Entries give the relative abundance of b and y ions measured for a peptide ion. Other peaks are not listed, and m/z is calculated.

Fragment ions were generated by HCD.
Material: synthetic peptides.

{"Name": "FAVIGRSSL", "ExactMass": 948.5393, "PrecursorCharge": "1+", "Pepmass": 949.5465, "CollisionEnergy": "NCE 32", "mz": [219.113, 306.166, 318.181, 431.265, 462.267, 488.287, 519.289, 632.373, 644.388, 731.420, 818.452], "intensity": [0.76, 0.07, 1.00, 0.14, 0.08, 0.05, 0.19, 0.13, 0.56, 0.24, 0.21], "annotation": ["b2", "y3", "b3", "b4", "y4", "b5", "y5", "y6", "b6", "b7", "b8"]}

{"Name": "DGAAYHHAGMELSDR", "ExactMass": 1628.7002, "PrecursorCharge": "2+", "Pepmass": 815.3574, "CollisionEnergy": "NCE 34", "mz": [173.056, 175.119, 244.093, 315.130, 377.178, 478.193, 490.262, 508.235, 570.730, 576.764, 615.252, 619.305, 658.296, 693.815, 729.333, 750.345, 752.311, 757.844, 807.367, 823.348, 878.404, 1015.463, 1140.453, 1152.521, 1315.585, 1455.596], "intensity": [0.06, 0.33, 0.33, 0.23, 0.06, 0.06, 0.16, 0.20, 0.02, 0.31, 0.31, 0.05, 0.10, 0.11, 0.03, 0.05, 0.15, 0.28, 0.47, 0.11, 0.85, 1.00, 0.03, 0.28, 0.07, 0.03], "annotation": ["b2", "y1", "b3", "b4", "y3", "b5", "y4", "y9^2", "b11^2", "y10^2", "b6", "y5", "y11^2", "y12^2", "y13^2", "y6", "b7", "y14^2", "y7", "b8", "y8", "y9", "b11", "y10", "y11", "b14"]}

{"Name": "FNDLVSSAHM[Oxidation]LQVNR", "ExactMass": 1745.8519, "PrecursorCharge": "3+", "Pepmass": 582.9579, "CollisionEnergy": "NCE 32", "mz": [175.119, 262.119, 289.162, 377.146, 388.230, 457.237, 490.230, 492.756, 516.289, 536.272, 579.788, 629.322, 685.864, 743.378, 776.408, 800.399, 913.467, 984.504, 1071.536, 1158.568, 1257.637], "intensity": [0.10, 0.28, 0.08, 0.55, 0.13, 0.30, 0.03, 0.13, 0.16, 0.24, 1.00, 0.74, 0.28, 0.50, 0.23, 0.26, 0.19, 0.04, 0.10, 0.22, 0.03], "annotation": ["y1", "b2", "y2", "b3", "y3", "y7^2", "b4", "y8^2", "y4", "y9^2", "y10^2", "y11^2", "y12^2", "y13^2", "y6", "y14^2", "y7", "y8", "y9", "y10", "y11"]}

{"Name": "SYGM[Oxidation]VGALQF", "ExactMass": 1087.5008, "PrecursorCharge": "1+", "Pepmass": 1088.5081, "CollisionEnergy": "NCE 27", "mz": [294.145, 308.124, 407.229, 455.159, 535.287, 554.228, 611.249, 634.356, 682.286, 795.371, 838.413, 923.429], "intensity": [0.35, 0.25, 0.19, 0.87, 0.21, 0.67, 0.27, 0.39, 1.00, 0.99, 0.16, 0.56], "annotation": ["y2", "b3", "y3", "b4", "y5", "b5", "b6", "y6", "b7", "b8", "y8", "b9"]}

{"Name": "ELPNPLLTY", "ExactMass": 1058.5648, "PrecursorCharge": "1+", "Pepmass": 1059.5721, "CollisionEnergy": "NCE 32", "mz": [182.081, 243.134, 283.129, 340.187, 396.213, 454.230, 551.282, 606.350, 664.366, 720.393, 777.451, 817.445, 878.498], "intensity": [0.02, 0.09, 0.09, 0.13, 0.14, 0.10, 0.20, 1.00, 0.43, 0.04, 0.23, 0.39, 0.06], "annotation": ["y1", "b2", "y2", "b3", "y3", "b4", "b5", "y5", "b6", "y6", "b7", "y7", "b8"]}

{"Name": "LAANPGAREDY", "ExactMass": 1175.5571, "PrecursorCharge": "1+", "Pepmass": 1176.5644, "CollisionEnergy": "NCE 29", "mz": [185.128, 256.166, 370.208, 524.283, 582.252, 595.320, 653.289, 751.421, 807.363, 880.464, 921.406, 992.443, 995.490, 1063.480], "intensity": [0.02, 0.01, 0.04, 0.02, 0.03, 0.03, 0.02, 0.13, 0.22, 0.08, 0.04, 0.04, 1.00, 0.01], "annotation": ["b2", "b3", "b4", "b6", "y4", "b7", "y5", "b8", "y7", "b9", "y8", "y9", "b10", "y10"]}

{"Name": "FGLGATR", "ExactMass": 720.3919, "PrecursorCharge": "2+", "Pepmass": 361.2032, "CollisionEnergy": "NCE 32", "mz": [175.119, 205.097, 276.167, 347.204, 404.225, 517.309, 574.331], "intensity": [0.23, 0.26, 0.04, 0.09, 1.00, 0.46, 1.00], "annotation": ["y1", "b2", "y2", "y3", "y4", "y5", "y6"]}

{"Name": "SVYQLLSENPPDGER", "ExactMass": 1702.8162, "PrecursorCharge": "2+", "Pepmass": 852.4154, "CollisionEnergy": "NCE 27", "mz": [175.119, 187.108, 350.171, 361.183, 476.210, 478.230, 591.314, 670.315, 677.833, 704.398, 759.365, 784.358, 791.430, 913.401, 920.472, 1000.433, 1034.515, 1113.517, 1131.568, 1226.601, 1354.660, 1517.723], "intensity": [0.04, 0.06, 0.07, 0.18, 0.06, 0.17, 0.26, 1.00, 0.03, 0.12, 0.06, 0.37, 0.04, 0.22, 0.03, 0.78, 0.05, 0.53, 0.01, 0.24, 0.05, 0.03], "annotation": ["y1", "b2", "b3", "y3", "y4", "b4", "b5", "y6", "y12^2", "b6", "y13^2", "y7", "b7", "y8", "b8", "y9", "b9", "y10", "b10", "y11", "y12", "y13"]}